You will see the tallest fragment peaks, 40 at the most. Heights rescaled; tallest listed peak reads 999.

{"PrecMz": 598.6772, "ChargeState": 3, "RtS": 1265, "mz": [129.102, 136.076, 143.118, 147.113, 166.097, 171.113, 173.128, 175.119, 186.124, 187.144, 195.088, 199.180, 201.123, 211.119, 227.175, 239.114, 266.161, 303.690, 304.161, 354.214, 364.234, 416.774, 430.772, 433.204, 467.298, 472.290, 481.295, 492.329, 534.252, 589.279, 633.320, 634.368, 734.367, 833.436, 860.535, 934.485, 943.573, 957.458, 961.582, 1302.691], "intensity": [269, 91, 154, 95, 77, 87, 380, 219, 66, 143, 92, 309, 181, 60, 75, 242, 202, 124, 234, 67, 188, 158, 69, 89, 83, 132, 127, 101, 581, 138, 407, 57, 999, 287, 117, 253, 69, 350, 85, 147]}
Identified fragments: y1 +R = 175.119, y2 +E = 304.161, y3 +E = 433.204, y4 +T = 534.252, y5 +V = 633.320, y6 +T = 734.367, y7 +V = 833.436, y8 +T = 934.485, y12 = 1302.691, b2 +LI = 227.175, b3 +H = 364.234, b4 +K = 492.329, b8 = 860.535, b8++ = 430.772, b9 +T = 961.582, b9++ = 481.295, b9-H2O = 943.573, b9-H2O++ = 472.290, a2 = 199.180, internal GI-CO = 143.118, internal GI = 171.113, internal TV-CO = 173.128, internal TV = 201.123, internal HK = 266.161
Peptide: LIHKPTGITVTVTEER
Confidence in the match: secure
Modifications: none | Elemental formula: C79H136N22O25 | Calculated monoisotopic mass: 1793.0047 Da | Precursor mass error: +2.8 ppm | Matched intensity: 72% | Measured neutral mass: 1793.010 Da | Order not fixed by the main ion series: P5-I8

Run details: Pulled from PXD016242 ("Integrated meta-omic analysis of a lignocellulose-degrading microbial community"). Recorded for this sample: organism: SEM1b microbial consortium (Ruminiclostridium thermocellum, Coprothermobacter proteolyticus, Methanothermobacter thermautotrophicus and others); material: cells from culture; medium: spruce cellulose medium; time: 23 h. Proteins were proteolysed with trypsin. Tandem mass spectra were obtained on Q Exactive by means of HCD fragmentation.